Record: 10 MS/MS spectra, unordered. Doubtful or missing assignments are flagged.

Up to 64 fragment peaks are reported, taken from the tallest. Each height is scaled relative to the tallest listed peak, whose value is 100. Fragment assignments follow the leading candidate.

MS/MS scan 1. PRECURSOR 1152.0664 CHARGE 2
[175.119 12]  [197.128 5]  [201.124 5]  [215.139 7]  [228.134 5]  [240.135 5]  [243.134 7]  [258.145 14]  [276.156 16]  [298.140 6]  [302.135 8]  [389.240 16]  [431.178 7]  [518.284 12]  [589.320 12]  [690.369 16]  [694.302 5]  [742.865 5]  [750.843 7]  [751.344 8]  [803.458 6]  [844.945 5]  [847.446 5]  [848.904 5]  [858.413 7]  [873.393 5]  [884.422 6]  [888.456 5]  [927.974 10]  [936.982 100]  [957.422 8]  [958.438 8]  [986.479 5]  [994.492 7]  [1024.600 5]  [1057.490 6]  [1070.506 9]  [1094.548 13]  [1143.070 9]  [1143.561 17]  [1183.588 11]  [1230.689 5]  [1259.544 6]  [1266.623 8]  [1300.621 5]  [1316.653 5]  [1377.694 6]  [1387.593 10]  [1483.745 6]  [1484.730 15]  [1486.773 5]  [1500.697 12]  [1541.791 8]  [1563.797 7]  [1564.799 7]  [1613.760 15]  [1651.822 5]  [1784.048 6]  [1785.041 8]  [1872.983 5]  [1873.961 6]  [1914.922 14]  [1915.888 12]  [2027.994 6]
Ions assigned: none
Candidate: unknown
Neutral mass: 2302.118 Da

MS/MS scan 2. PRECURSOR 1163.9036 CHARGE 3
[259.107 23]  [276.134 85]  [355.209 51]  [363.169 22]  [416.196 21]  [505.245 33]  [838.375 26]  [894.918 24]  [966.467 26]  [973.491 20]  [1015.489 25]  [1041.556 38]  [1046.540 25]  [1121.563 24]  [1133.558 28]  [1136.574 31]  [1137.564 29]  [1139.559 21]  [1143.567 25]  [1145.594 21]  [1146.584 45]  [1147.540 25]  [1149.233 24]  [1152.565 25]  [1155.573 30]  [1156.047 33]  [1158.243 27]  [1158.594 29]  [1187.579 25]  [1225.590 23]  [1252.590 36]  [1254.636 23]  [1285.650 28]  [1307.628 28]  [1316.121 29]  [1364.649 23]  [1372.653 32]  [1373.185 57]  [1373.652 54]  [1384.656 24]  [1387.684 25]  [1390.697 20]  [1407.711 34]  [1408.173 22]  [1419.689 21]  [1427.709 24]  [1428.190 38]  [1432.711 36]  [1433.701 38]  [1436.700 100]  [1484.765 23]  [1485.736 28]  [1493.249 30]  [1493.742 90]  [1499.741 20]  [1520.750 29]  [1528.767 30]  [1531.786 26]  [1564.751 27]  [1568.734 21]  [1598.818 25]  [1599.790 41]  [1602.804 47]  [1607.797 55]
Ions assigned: 259.107 = b2-NH3 | 276.134 = b2 | 355.209 = y3 | 363.169 = b3 | 416.196 = b4-H2O | 505.245 = b5 | 1041.556 = y9 | 1139.559 = y10-NH3 | 1158.243 = parent-NH3^3 | 1225.590 = b12 | 1285.650 = y11 | 1307.628 = y23-NH3^2 | 1316.121 = y23^2 | 1372.653 = y24^2 | 1408.173 = y25^2 | 1427.709 = y26-H2O^2 | 1428.190 = y26-NH3^2 | 1432.711 = y12 | 1436.700 = y26^2 | 1493.249 = y27^2 | 1493.742 = y27^2 isotope | 1528.767 = y28^2 | 1602.804 = y14 | 1607.797 = y30^2
Candidate: FQSAAIGALQEASEAYLVGLFEDTNLC(+71.04)AIHAK plus a potassium ion in place of a proton (+37.956 Da), site not determined
ID confidence: 40%
Could also be: none of these 60%
Neutral mass: 3488.689 Da

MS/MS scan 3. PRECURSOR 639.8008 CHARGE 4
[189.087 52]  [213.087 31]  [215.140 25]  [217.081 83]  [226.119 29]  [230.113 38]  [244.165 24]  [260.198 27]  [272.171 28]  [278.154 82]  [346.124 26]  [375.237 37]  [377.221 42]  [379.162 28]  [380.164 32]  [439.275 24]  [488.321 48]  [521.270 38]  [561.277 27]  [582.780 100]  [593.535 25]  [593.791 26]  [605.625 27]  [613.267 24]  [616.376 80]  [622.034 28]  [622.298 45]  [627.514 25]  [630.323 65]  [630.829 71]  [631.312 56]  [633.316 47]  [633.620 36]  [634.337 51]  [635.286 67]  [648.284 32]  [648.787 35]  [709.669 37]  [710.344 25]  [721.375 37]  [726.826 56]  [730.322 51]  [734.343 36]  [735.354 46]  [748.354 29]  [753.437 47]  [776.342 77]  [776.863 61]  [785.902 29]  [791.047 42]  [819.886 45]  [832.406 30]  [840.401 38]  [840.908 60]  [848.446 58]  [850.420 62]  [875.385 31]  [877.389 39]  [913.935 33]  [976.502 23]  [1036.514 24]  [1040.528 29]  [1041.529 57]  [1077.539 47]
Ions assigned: 375.237 = y3 | 377.221 = y6^2 | 488.321 = y4 | 616.376 = y5 | 635.286 = parent-H2O^4 | 709.669 = y17^3 | 726.826 = y12^2 | 730.322 = b6 | 753.437 = y6 | 776.342 = y13^2 | 840.401 = y14^2 | 840.908 = y14^2 isotope | 877.389 = b7 | 913.935 = y15^2
Candidate: ADKDYHFKVDN(-17.03)DENEHQLSLR
ID confidence: 20%
Could also be: ADKDYHFKVDNDEN(-17.03)EHQLSLR 20%; none of these 60%
Neutral mass: 2555.174 Da

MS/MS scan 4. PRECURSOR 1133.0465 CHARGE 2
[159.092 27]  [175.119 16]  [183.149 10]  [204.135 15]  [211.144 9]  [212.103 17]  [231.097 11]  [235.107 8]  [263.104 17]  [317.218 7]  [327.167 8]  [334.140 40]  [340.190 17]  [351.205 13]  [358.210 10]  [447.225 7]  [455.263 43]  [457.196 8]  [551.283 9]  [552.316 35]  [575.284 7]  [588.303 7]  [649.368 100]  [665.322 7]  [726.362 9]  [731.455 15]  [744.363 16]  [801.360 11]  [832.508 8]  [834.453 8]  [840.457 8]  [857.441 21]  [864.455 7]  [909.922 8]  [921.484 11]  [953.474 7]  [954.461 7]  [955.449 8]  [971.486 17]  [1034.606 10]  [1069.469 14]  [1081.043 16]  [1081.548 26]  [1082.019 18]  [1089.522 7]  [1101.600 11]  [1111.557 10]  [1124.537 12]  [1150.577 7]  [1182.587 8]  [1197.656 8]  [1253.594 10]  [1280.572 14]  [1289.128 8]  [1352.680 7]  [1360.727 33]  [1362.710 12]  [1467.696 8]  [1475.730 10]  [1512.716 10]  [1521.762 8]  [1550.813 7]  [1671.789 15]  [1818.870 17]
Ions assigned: 204.135 = y2 | 235.107 = a2 | 263.104 = b2 | 317.218 = y3 | 334.140 = b3 | 447.225 = b4 | 909.922 = y16^2 | 1124.537 = parent-NH3^2 | 1352.680 = y12 | 1467.696 = y13 | 1671.789 = y15 | 1818.870 = y16
Candidate: DFAIFGFDEDLQQEGTLLGK and a sodium ion in place of a proton (+21.982 Da), position not fixed by the fragments
ID confidence: 40%
Could also be: none of these 60%
Neutral mass: 2264.078 Da

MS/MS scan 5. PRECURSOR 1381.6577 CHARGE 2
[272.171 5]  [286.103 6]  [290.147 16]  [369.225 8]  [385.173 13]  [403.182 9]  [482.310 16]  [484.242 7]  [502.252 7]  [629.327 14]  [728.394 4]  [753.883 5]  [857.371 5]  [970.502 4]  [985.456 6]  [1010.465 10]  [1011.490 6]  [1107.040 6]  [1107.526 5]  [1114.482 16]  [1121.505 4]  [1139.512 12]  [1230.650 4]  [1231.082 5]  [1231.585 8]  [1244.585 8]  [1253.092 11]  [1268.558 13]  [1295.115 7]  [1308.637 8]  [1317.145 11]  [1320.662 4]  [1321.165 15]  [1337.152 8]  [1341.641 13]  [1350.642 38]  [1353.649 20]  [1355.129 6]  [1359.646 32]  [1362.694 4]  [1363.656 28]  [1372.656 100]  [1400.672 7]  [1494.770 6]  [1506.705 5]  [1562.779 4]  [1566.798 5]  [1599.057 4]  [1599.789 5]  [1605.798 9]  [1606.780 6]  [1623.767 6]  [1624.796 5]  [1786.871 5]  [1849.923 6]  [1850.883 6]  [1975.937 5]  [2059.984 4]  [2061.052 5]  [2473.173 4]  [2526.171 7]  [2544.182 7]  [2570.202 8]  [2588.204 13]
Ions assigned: none
Candidate: unknown
Neutral mass: 2761.301 Da

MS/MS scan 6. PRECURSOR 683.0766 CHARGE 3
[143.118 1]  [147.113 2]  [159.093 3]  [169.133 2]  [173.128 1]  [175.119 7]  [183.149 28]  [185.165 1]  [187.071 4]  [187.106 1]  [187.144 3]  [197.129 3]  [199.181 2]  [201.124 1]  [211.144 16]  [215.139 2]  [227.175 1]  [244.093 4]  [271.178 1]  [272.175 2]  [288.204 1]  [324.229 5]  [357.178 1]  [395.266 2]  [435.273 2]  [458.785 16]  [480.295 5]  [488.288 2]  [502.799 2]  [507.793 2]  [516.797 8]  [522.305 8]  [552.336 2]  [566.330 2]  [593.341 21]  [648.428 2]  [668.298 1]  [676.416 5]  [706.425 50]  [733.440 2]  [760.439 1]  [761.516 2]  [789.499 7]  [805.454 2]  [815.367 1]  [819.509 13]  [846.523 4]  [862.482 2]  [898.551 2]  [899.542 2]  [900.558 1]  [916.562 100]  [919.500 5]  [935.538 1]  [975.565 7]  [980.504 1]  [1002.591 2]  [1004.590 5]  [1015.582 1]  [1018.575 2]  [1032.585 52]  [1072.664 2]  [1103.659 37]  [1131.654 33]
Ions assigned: 169.133 = int(PV-CO) | 175.119 = y1 | 183.149 = int(PI-CO) | 187.071 = int(GE) | 197.129 = int(PV) | 199.181 = int(IL-CO) | 211.144 = int(PI) | 227.175 = int(IL) | 244.093 = int(GEG) | 271.178 = y2-NH3 | 288.204 = y2 | 324.229 = int(PIL) | 357.178 = int(LGEG) | 395.266 = int(PILA) | 435.273 = y3 | 458.785 = y8^2 | 480.295 = b4 | 488.288 = b9^2 | 507.793 = b10-H2O^2 | 516.797 = b10^2 | 522.305 = y4 | 566.330 = b11^2 | 593.341 = y5 | 676.416 = b6 | 706.425 = y6 | 789.499 = b7 | 819.509 = y7 | 846.523 = b8 | 898.551 = y8-H2O | 899.542 = y8-NH3 | 916.562 = y8 | 975.565 = b9 | 1004.590 = a10 | 1032.585 = b10 | 1103.659 = a11 | 1131.654 = b11
Candidate: ID(-18.01)LRPVLGEGVPILASFLR
ID confidence: 85%
Could also be: none of these 15%
Chemical formula: C96H159N25O24
Mass error: +4.4 ppm
Bond coverage: 14 of 18
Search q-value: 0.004
Protein: Cullin-associated NEDD8-dissociated protein 1 (CAND1, Q86VP6)
Position in protein: 642-660
Neutral mass: 2046.208 Da
Residues the ladder does not order: I1-R4, P5-V6

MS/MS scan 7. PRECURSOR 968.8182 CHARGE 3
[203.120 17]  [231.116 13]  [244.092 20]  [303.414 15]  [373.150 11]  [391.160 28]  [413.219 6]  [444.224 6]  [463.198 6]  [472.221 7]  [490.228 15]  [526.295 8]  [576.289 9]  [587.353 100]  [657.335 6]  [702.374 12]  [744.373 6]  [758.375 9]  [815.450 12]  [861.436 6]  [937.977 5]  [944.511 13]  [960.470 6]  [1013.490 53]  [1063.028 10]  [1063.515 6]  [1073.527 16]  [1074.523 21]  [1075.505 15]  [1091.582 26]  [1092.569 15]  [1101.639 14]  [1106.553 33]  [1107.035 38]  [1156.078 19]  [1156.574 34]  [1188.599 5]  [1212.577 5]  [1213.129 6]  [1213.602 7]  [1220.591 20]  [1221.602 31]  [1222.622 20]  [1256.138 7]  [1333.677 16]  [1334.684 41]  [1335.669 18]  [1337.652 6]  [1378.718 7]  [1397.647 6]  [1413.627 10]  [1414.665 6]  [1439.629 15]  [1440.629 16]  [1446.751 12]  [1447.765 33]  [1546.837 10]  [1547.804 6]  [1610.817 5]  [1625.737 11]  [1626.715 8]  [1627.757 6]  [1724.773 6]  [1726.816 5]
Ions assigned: 203.120 = a2 | 231.116 = b2 | 463.198 = b4-H2O | 576.289 = b5-H2O | 587.353 = y5 | 702.374 = y6 | 815.450 = y7 | 944.511 = y8 | 1013.490 = y18^2 | 1063.028 = y19^2 | 1091.582 = y9 | 1106.553 = y20^2 | 1156.078 = y21^2 | 1156.574 = y21^2 isotope | 1256.138 = y23^2 | 1337.652 = y24^2 | 1378.718 = y12 | 1413.627 = b13
Candidate: MVYSLVSVPEGNDISSIFELDPTTLR and a sodium ion in place of a proton (+21.982 Da), position not fixed by the fragments
ID confidence: 90%
Protein: Inositol 1,4,5-trisphosphate-gated calcium channel ITPR1 (ITPR1, Q14643)
Position in protein: 351-376
Neutral mass: 2903.433 Da

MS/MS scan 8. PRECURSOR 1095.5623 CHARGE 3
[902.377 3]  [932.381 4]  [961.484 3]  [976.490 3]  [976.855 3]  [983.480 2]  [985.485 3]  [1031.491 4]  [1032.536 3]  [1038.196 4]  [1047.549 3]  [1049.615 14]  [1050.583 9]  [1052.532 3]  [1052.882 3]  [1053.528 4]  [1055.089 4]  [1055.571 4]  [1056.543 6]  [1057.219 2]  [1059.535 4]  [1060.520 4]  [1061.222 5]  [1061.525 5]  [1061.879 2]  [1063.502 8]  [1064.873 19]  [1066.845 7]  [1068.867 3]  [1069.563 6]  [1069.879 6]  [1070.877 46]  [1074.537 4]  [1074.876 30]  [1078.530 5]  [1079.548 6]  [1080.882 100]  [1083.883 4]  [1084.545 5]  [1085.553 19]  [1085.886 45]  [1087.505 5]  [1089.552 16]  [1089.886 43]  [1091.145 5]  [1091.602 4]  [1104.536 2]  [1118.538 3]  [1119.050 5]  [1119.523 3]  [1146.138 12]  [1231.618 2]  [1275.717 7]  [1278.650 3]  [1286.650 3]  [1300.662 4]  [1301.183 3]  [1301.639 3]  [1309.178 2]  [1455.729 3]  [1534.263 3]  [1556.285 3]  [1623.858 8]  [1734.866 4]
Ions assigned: none
Candidate: no reliable match
Neutral mass: 3283.665 Da

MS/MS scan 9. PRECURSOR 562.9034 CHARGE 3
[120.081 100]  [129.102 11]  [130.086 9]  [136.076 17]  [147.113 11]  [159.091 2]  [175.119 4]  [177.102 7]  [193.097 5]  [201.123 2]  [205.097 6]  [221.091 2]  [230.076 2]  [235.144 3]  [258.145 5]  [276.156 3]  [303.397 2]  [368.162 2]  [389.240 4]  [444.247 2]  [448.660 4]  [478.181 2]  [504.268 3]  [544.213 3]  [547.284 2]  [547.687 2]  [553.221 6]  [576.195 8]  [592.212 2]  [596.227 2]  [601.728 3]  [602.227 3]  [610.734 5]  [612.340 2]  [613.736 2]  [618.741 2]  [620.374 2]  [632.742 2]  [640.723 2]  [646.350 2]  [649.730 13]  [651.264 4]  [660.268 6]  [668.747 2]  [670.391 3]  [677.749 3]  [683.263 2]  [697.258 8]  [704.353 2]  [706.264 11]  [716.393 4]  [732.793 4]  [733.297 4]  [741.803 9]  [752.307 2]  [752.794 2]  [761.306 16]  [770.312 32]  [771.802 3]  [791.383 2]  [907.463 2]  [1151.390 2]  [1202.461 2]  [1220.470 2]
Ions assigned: 120.081 = Imm-F | 129.102 = y1-H2O | 130.086 = y1-NH3 | 136.076 = Imm-Y | 147.113 = y1 | 177.102 = a2 | 193.097 = int(GY-CO) | 205.097 = b2 | 221.091 = int(GY) | 258.145 = y2-H2O | 276.156 = y2 | 368.162 = b3 | 389.240 = y3 | 504.268 = y4 | 544.213 = y9-H2O^2 | 553.221 = y9^2 | 601.728 = y10-H2O^2 | 602.227 = y10-NH3^2 | 610.734 = y10^2 | 651.264 = y11-H2O^2 | 660.268 = y11^2 | 704.353 = y6 | 732.793 = y12-H2O^2 | 733.297 = y12-NH3^2 | 741.803 = y12^2 | 761.306 = y13-H2O^2 | 770.312 = y13^2 | 791.383 = y7 | 1202.461 = y10-H2O | 1220.470 = y10
Candidate: FGYVDFESAEDLEK plus a potassium ion in place of a proton (+37.956 Da), site not determined
ID confidence: 90%
Protein: Nucleolin (NCL, P19338)
Position in protein: 349-362
Neutral mass: 1685.688 Da

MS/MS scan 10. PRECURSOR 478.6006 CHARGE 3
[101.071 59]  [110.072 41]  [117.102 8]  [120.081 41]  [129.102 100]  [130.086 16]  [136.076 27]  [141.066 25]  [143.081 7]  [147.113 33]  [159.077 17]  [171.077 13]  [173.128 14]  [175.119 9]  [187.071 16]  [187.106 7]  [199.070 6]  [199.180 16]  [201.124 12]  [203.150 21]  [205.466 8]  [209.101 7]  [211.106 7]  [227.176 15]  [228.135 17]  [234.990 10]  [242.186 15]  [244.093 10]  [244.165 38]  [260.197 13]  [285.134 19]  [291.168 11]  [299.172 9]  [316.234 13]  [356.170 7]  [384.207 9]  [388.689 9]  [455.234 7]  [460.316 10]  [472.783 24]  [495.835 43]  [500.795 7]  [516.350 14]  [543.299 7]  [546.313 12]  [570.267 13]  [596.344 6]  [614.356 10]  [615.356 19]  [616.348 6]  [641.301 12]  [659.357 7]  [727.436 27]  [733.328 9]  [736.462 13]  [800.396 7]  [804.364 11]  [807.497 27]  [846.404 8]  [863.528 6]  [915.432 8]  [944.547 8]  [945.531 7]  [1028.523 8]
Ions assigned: 101.071 = a1 | 110.072 = Imm-H | 120.081 = Imm-F | 129.102 = y1-H2O | 130.086 = y1-NH3 | 136.076 = Imm-Y | 147.113 = y1 | 242.186 = y2-H2O | 244.093 = b2 | 260.197 = y2 | 356.170 = int(FHA) | 460.316 = y4 | 472.783 = y8^2 | 546.313 = y9^2 | 736.462 = y6 | 807.497 = y7 | 944.547 = y8
Candidate: (+57.02)-ADVFHAYLSLLK
ID confidence: 70%
Could also be: none of these 30%
Neutral mass: 1432.780 Da

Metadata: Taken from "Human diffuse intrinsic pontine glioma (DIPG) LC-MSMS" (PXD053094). Taxon: Homo sapiens. The study examines how H3.3K27M oncohistones drive CREB5/ID1 expression to sustain stem-like states in diffuse intrinsic pontine glioma cells, and how CREB5 cooperates with BRG1. Flag-tag immunoprecipitation coupled with mass spectrometry was used to identify interaction partners of a Flag-tagged bait, compared with an empty-vector control. Whole-cell lysates of DIPG cells immunoprecipitated with anti-Flag affinity gel, eluates run on SDS-PAGE, Coomassie-stained bands excised, in-gel digested and analysed by LC-MS/MS on a Q Exactive HF; database search against human UniProt at 1% FDR. Sample conditions: material: anti-Flag immunoprecipitate from whole-cell lysate; extract: Flag affinity pull-down, SDS-PAGE gel bands. Protease used: trypsin. The fragmentation method was HCD, and the measurements were made on Q Exactive HF.